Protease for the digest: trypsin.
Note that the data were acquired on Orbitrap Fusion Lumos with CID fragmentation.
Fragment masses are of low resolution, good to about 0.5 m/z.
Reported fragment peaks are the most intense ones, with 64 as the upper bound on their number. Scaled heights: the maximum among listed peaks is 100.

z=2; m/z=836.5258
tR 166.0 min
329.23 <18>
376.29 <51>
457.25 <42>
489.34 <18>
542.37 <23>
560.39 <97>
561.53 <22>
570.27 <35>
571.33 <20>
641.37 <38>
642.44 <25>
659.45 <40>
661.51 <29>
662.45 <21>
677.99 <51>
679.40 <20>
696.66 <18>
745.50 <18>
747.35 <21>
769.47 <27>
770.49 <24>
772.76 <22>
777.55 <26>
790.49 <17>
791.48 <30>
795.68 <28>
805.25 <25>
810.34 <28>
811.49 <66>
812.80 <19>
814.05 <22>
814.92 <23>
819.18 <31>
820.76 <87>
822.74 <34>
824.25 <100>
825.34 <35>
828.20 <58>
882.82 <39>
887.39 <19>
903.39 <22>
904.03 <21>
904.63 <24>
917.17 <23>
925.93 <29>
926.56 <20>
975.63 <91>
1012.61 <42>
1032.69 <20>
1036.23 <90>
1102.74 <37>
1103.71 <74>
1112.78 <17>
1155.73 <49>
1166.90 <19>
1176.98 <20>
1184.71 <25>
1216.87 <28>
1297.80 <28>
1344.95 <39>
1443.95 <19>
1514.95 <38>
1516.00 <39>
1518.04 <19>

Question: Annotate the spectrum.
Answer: 376.29 y(1), 489.34 y(2), 560.39 y(3), 661.51 y(4), 790.49 y(5), 1102.74 y(8), 329.23 b(1), 457.25 b(2), 570.27 b(3), 641.37 b(4), 769.47 b(5), 1112.78 b(8), 542.37 a(3) or y(3)-H2O, 561.53 y(3) isotope

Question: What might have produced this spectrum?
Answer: {"(+229.16)-VQIAQLETALK(+229.16)": "99%"}

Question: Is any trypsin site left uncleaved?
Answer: Count: 0.

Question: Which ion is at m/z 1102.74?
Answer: m/z 1102.74 corresponds to y(8), i.e. the last 8 residues (AQLETALK), charge 1+.